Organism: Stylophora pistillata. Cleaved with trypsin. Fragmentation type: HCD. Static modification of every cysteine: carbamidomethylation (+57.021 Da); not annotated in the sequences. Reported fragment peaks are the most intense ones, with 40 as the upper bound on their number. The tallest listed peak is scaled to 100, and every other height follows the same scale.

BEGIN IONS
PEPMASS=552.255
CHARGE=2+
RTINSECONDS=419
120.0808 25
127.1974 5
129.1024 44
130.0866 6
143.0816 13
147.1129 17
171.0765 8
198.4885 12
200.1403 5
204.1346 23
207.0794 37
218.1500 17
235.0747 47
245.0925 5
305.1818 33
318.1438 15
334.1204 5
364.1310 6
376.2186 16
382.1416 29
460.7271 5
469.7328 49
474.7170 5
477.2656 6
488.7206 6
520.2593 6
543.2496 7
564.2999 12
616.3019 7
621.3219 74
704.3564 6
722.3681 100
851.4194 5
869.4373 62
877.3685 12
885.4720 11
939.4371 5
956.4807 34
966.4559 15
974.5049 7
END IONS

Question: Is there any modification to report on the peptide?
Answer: Yes, this peptide carries oxidation on M1.

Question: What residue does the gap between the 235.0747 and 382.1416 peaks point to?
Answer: Between the peaks lies a gap of 147.0669, matching phenylalanine (F), for which the residue mass is 147.0684.

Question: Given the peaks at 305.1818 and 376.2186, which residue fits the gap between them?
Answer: Subtraction gives 71.0368, which matches the residue mass of alanine (A) (71.0371).

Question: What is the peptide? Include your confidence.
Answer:
#1 M(ox)SFTGSTATGK: almost certain, 99%

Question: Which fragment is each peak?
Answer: imm. F (120.08), y1-H2O (129.10), y1-NH3 (130.09), y1 (147.11), b2-CH4SO (171.08), y2 (204.13), a2 (207.08), b2 (235.07), y3 (305.18), b3-CH4SO (318.14), b3-H2O (364.13), y4 (376.22), b3 (382.14), y10-H2O^2 (469.73), y5 (477.27), parent-CH4SO^2 (520.26), parent-H2O^2 (543.25), y6 (564.30), y7 (621.32), y8-H2O (704.36), y8 (722.37), y9-H2O (851.42), y9 (869.44), y10-NH3 (939.44)

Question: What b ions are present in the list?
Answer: b2 and b3.